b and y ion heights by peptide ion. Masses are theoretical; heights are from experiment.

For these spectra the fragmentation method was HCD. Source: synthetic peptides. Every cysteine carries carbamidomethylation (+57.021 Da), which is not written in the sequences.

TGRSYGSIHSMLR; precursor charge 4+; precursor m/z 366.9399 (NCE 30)
m/z=158.092 int=5.0 ann=b3++
m/z=159.076 int=2.0 ann=b2+
m/z=175.119 int=22.0 ann=y1+
m/z=288.203 int=8.0 ann=y2+
m/z=315.178 int=2.0 ann=b3+
m/z=322.171 int=54.0 ann=y5++
m/z=378.713 int=5.0 ann=y6++
m/z=384.194 int=5.0 ann=y10+++
m/z=402.210 int=3.0 ann=b4+
m/z=419.243 int=18.0 ann=y3+
m/z=422.229 int=4.0 ann=y7++
m/z=436.228 int=19.0 ann=y11+++
m/z=450.740 int=13.0 ann=y8++
m/z=455.235 int=54.0 ann=y12+++
m/z=506.276 int=100.0 ann=y4+
m/z=532.271 int=3.0 ann=y9++
m/z=575.787 int=2.0 ann=y10++
m/z=643.334 int=43.0 ann=y5+
m/z=709.326 int=4.0 ann=b7+
m/z=756.419 int=2.0 ann=y6+
m/z=900.472 int=2.0 ann=y8+

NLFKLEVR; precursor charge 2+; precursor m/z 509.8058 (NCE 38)
m/z=175.119 int=25.0 ann=y1+
m/z=228.134 int=22.0 ann=b2+
m/z=274.187 int=63.0 ann=y2+
m/z=322.708 int=8.0 ann=y5++
m/z=375.203 int=12.0 ann=b3+
m/z=396.242 int=9.0 ann=y6++
m/z=403.230 int=25.0 ann=y3+
m/z=516.314 int=70.0 ann=y4+
m/z=644.409 int=86.0 ann=y5+
m/z=791.477 int=100.0 ann=y6+

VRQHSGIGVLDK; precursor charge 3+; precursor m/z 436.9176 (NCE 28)
m/z=147.113 int=73.8 ann=y1+
m/z=256.177 int=3.1 ann=b2+
m/z=261.151 int=56.9 ann=b4++
m/z=262.140 int=44.6 ann=y2+
m/z=304.667 int=64.6 ann=b5++
m/z=322.703 int=6.2 ann=y6++
m/z=333.178 int=66.2 ann=b6++
m/z=375.224 int=32.3 ann=y3+
m/z=384.235 int=10.8 ann=b3+
m/z=389.720 int=35.4 ann=b7++
m/z=394.729 int=4.6 ann=y8++
m/z=418.230 int=100.0 ann=b8++
m/z=463.259 int=4.6 ann=y9++
m/z=467.764 int=67.7 ann=b9++
m/z=474.292 int=9.2 ann=y4+
m/z=521.294 int=49.2 ann=b4+
m/z=524.307 int=12.3 ann=b10++
m/z=527.288 int=4.6 ann=y10++
m/z=531.314 int=89.2 ann=y5+
m/z=581.820 int=50.8 ann=b11++
m/z=605.339 int=4.6 ann=y11++
m/z=608.326 int=7.7 ann=b5+
m/z=644.398 int=16.9 ann=y6+
m/z=665.348 int=20.0 ann=b6+
m/z=701.419 int=40.0 ann=y7+
m/z=778.432 int=6.2 ann=b7+
m/z=788.451 int=24.6 ann=y8+
m/z=835.453 int=9.2 ann=b8+
m/z=934.522 int=6.2 ann=b9+

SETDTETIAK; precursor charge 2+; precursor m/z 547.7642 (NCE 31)
m/z=147.113 int=16.0 ann=y1+
m/z=217.082 int=77.0 ann=b2+
m/z=218.150 int=19.0 ann=y2+
m/z=318.130 int=9.0 ann=b3+
m/z=331.234 int=7.0 ann=y3+
m/z=331.690 int=1.0 ann=y6++
m/z=432.282 int=13.0 ann=y4+
m/z=433.157 int=2.0 ann=b4+
m/z=439.727 int=3.0 ann=y8++
m/z=561.324 int=13.0 ann=y5+
m/z=662.372 int=31.0 ann=y6+
m/z=777.399 int=31.0 ann=y7+
m/z=878.447 int=100.0 ann=y8+
m/z=1007.489 int=2.0 ann=y9+

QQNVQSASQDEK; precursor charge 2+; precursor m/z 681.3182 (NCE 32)
m/z=147.113 int=30.0 ann=y1+
m/z=257.124 int=26.0 ann=b2+
m/z=276.155 int=24.0 ann=y2+
m/z=371.167 int=12.0 ann=b3+
m/z=391.182 int=37.0 ann=y3+
m/z=470.236 int=5.0 ann=b4+
m/z=519.241 int=21.0 ann=y4+
m/z=606.273 int=59.0 ann=y5+
m/z=677.310 int=37.0 ann=y6+
m/z=764.342 int=100.0 ann=y7+
m/z=892.401 int=53.0 ann=y8+
m/z=991.469 int=29.0 ann=y9+
m/z=1105.512 int=51.0 ann=y10+

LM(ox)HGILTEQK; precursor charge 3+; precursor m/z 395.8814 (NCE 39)
m/z=147.113 int=60.4 ann=y1+
m/z=199.596 int=44.8 ann=b3++
m/z=228.107 int=3.4 ann=b4++
m/z=261.127 int=6.9 ann=b2+
m/z=275.171 int=65.5 ann=y2+
m/z=398.186 int=24.1 ann=b3+
m/z=404.214 int=17.2 ann=y3+
m/z=455.207 int=100.0 ann=b4+
m/z=505.262 int=77.6 ann=y4+
m/z=568.291 int=36.2 ann=b5+
m/z=618.346 int=19.0 ann=y5+
m/z=788.451 int=3.4 ann=y7+

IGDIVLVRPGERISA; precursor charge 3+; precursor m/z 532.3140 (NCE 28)
m/z=171.113 int=18.0 ann=b2+
m/z=286.140 int=36.0 ann=b3+
m/z=399.224 int=5.0 ann=b4+
m/z=443.249 int=3.0 ann=y8++
m/z=492.783 int=12.0 ann=y9++
m/z=498.292 int=3.0 ann=b5+
m/z=549.325 int=39.0 ann=y10++
m/z=598.859 int=67.0 ann=y11++
m/z=655.401 int=22.0 ann=y12++
m/z=712.915 int=38.0 ann=y13++
m/z=729.389 int=3.0 ann=y7+
m/z=741.425 int=100.0 ann=y14++

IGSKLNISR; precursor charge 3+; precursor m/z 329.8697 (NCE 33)
m/z=171.113 int=3.0 ann=b2+
m/z=175.119 int=43.0 ann=y1+
m/z=262.151 int=15.0 ann=y2+
m/z=365.732 int=9.0 ann=y6++
m/z=375.235 int=15.0 ann=y3+
m/z=386.240 int=7.0 ann=b4+
m/z=409.248 int=4.0 ann=y7++
m/z=437.759 int=5.0 ann=y8++
m/z=489.278 int=74.0 ann=y4+
m/z=602.362 int=100.0 ann=y5+
m/z=730.457 int=14.0 ann=y6+

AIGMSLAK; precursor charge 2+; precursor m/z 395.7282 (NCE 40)
m/z=147.113 int=51.0 ann=y1+
m/z=185.128 int=28.0 ann=b2+
m/z=218.150 int=100.0 ann=y2+
m/z=242.150 int=7.0 ann=b3+
m/z=331.234 int=21.0 ann=y3+
m/z=418.266 int=28.0 ann=y4+
m/z=460.222 int=4.0 ann=b5+
m/z=549.307 int=7.0 ann=y5+
m/z=606.328 int=56.0 ann=y6+
m/z=719.412 int=2.0 ann=y7+

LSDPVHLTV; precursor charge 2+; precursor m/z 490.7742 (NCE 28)
m/z=110.071 int=5.0 ann=imm. H
m/z=118.086 int=14.0 ann=y1+
m/z=201.123 int=64.0 ann=b2+
m/z=219.134 int=14.0 ann=y2+
m/z=316.150 int=18.0 ann=b3+
m/z=325.169 int=3.0 ann=b6++
m/z=332.218 int=1.0 ann=y3+
m/z=333.203 int=11.0 ann=y6++
m/z=381.711 int=8.0 ann=b7++
m/z=390.716 int=5.0 ann=y7++
m/z=413.203 int=2.0 ann=b4+
m/z=432.235 int=10.0 ann=b8++
m/z=434.232 int=1.0 ann=y8++
m/z=469.277 int=42.0 ann=y4+
m/z=512.271 int=2.0 ann=b5+
m/z=568.345 int=5.0 ann=y5+
m/z=649.330 int=42.0 ann=b6+
m/z=665.398 int=100.0 ann=y6+
m/z=762.414 int=22.0 ann=b7+
m/z=780.425 int=84.0 ann=y7+
m/z=863.462 int=10.0 ann=b8+
m/z=867.457 int=96.0 ann=y8+

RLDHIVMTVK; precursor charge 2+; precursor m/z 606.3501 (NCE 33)
m/z=147.113 int=95.6 ann=y1+
m/z=246.181 int=44.4 ann=y2+
m/z=318.185 int=53.3 ann=b5++
m/z=347.229 int=35.5 ann=y3+
m/z=367.719 int=100.0 ann=b6++
m/z=385.219 int=77.8 ann=b3+
m/z=433.239 int=62.2 ann=b7++
m/z=478.269 int=26.7 ann=y4+
m/z=483.763 int=57.8 ann=b8++
m/z=522.278 int=51.1 ann=b4+
m/z=533.297 int=6.7 ann=b9++
m/z=577.338 int=17.8 ann=y5+
m/z=635.362 int=51.1 ann=b5+
m/z=734.431 int=44.4 ann=b6+
m/z=827.481 int=24.4 ann=y7+
m/z=865.471 int=42.2 ann=b7+
m/z=966.519 int=35.5 ann=b8+
m/z=1065.587 int=35.5 ann=b9+

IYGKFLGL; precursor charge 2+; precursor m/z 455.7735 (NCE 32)
m/z=132.102 int=22.0 ann=y1+
m/z=189.123 int=16.0 ann=y2+
m/z=277.155 int=12.0 ann=b2+
m/z=302.207 int=4.0 ann=y3+
m/z=399.231 int=3.0 ann=y7++
m/z=449.276 int=14.0 ann=y4+
m/z=462.271 int=9.0 ann=b4+
m/z=577.371 int=13.0 ann=y5+
m/z=609.340 int=73.0 ann=b5+
m/z=634.392 int=100.0 ann=y6+
m/z=722.424 int=2.0 ann=b6+
m/z=779.445 int=9.0 ann=b7+
m/z=797.456 int=63.0 ann=y7+

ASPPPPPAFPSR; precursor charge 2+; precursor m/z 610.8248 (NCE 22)
m/z=434.737 int=5.0 ann=y8++
m/z=483.264 int=3.0 ann=y9++
m/z=531.790 int=100.0 ann=y10++
m/z=868.468 int=2.0 ann=y8+
m/z=965.520 int=3.0 ann=y9+